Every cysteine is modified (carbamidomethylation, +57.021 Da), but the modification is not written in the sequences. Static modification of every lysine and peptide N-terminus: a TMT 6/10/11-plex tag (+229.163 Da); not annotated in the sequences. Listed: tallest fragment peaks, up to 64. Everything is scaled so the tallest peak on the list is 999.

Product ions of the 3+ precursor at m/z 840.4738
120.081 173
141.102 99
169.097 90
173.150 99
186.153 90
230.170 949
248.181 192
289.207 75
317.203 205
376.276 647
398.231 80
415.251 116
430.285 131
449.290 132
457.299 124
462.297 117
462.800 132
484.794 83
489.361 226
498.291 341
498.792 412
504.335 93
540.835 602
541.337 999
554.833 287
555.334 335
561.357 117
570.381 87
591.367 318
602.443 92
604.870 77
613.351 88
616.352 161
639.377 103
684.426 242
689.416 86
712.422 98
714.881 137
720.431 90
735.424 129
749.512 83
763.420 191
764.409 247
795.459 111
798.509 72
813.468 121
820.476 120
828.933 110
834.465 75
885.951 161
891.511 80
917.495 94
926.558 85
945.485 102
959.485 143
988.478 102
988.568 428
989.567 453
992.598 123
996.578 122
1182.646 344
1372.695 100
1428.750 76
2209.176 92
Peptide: SIYGEKFEDENFILK
Conf.: 99%
Runners-up: none in contention
Modified residues: only the fixed ones | Chemical formula: C109[13C]12H186N21[15N]3O33 | Monoisotopic mass: 2518.3928 Da | Explained intensity: 30% | Cleavages seen: 8 of 14 | Source protein: Peptidyl-prolyl cis-trans isomerase A (PPIA, P62937) | Location: 77-91 | Protein's organism: Homo sapiens | Order not shown by the fragments: Y3-D9
Annotated peaks:
m/z 120.081: imm F
m/z 230.170: whole tag
m/z 289.207: a1
m/z 317.203: b1
m/z 376.276: y1
m/z 430.285: b2
m/z 489.361: y2
m/z 602.443: y3
m/z 749.512: y4
m/z 763.420: internal EKFE
m/z 764.409: b9++
m/z 828.933: b10++
m/z 834.465: precursor-H2O+++
m/z 885.951: b11++
m/z 959.485: b12++
m/z 992.598: y6

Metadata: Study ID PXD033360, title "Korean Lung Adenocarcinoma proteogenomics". Sample origin: Homo sapiens. Digested with trypsin. Data were collected with HCD fragmentation on Q Exactive.